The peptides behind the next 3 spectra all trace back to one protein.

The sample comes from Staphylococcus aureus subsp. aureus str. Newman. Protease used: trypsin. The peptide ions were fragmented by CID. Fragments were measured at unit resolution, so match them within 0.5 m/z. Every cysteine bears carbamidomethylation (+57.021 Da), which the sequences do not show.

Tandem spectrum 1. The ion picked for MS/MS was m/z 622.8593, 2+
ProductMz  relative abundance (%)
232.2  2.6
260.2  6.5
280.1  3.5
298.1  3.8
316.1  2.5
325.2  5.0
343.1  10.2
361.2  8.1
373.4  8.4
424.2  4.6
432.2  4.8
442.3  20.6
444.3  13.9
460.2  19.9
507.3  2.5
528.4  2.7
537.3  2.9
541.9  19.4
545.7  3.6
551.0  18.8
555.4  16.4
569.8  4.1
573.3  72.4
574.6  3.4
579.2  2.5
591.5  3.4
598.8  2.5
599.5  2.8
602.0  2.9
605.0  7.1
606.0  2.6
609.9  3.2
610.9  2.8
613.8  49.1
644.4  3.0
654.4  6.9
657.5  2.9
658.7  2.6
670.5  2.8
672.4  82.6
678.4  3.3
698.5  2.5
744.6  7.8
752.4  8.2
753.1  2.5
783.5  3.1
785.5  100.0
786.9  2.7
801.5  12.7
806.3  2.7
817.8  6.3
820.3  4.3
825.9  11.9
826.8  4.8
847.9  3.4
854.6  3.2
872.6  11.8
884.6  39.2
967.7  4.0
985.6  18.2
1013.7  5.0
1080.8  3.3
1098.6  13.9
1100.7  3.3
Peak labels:
y_2	260.2
y_3	373.4
y_4	444.3
y_6	672.4
y_7	785.5
y_8	884.6
y_9	1013.7
y_9^2	507.3
y_10	1100.7
y_10^2	551.0
b_3	232.2
b_4	361.2
b_5	460.2
b_8	801.5
b_9	872.6
b_10	985.6
b_11	1098.6
y_10-H2O^2	541.9
b_4-H2O	343.1
b_5-H2O	442.3
a_5	432.2
a_7	644.4
y_5-H2O or b_6-H2O	555.4
b_6 or y_5	573.3
prec-H2O^2	613.8
Putative peptide: SGSEVLVEALLK, 99%

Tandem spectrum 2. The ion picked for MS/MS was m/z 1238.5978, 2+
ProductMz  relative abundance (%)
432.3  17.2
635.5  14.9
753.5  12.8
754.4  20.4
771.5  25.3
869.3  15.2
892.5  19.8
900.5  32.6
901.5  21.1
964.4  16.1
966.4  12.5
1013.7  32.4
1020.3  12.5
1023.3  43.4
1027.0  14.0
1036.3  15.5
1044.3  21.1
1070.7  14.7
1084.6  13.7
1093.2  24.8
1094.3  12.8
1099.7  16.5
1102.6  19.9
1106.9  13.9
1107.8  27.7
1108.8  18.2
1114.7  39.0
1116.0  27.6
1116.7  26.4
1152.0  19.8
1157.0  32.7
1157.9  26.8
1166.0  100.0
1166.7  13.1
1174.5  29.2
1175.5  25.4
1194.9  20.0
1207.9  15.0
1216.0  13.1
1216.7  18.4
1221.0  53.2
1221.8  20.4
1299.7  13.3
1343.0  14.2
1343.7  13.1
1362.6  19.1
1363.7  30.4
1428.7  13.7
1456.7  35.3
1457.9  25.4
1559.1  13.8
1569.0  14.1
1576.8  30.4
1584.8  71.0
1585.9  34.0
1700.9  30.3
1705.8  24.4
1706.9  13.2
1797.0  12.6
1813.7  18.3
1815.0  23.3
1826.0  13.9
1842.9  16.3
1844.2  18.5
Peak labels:
y_3	432.3
y_6	771.5
y_7	900.5
y_8	1013.7
y_9	1114.7
y_12	1456.7
y_13	1584.8
y_15	1813.7
y_17^2	1044.3
b_7	892.5
b_8	1020.3
b_11	1362.6
b_13	1576.8
b_14	1705.8
b_15	1842.9
b_17^2	1023.3
b_19^2	1166.0
y_6-H2O	753.5
y_6-NH3	754.4
y_15-NH3	1797.0
b_10-NH3	1216.7
b_15-NH3	1826.0
a_5	635.5
y_7+i	901.5
y_13+i	1585.9
b_14+i	1706.9
Putative peptide: FLECLNDKNVETIEHSDWVK, 99%

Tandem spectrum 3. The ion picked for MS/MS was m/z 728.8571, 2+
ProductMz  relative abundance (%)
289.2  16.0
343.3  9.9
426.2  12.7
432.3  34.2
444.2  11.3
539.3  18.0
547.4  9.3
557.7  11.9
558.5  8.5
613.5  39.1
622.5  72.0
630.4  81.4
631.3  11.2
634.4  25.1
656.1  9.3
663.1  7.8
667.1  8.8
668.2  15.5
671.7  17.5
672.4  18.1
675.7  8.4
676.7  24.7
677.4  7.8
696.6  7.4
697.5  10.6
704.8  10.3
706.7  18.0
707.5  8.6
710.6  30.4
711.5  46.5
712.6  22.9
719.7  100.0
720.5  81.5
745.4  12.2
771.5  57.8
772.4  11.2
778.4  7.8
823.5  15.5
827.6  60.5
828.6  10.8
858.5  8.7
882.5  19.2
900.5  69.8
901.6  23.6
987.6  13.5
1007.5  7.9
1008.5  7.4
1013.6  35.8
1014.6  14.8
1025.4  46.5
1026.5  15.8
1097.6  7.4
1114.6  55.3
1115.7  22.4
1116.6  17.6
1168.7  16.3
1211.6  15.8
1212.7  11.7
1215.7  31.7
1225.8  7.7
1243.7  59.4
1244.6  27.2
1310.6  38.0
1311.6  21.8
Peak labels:
y_3	432.3
y_4	547.4
y_5	634.4
y_6	771.5
y_7	900.5
y_8	1013.6
y_9	1114.6
y_10	1243.7
y_10^2	622.5
b_3	343.3
b_4	444.2
b_7	823.5
b_9	1025.4
b_10	1211.6
b_11	1310.6
b_11^2	656.1
y_9-NH3	1097.6
y_10-H2O	1225.8
y_11-H2O^2	663.1
b_4-H2O	426.2
b_5-H2O	539.3
b_9-H2O	1007.5
y_7-H2O or a_8	882.5
prec-H2O^2	719.7
y_6+i	772.4
y_7+i	901.6
y_8+i	1014.6
b_9+i	1026.5
y_9+i	1115.7
b_10+i	1212.7
y_10+i	1244.6
b_11+i	1311.6
Putative peptide: NVETIEHSDWVK, 99%

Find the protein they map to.
Acetolactate synthase (ilvB, A0A0H3K9N7).

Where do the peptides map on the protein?
SGSEVLVEALLK (36-47), FLECLNDKNVETIEHSDWVK (355-374), NVETIEHSDWVK (363-374).

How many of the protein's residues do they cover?
32 of 589 residues covered (5%).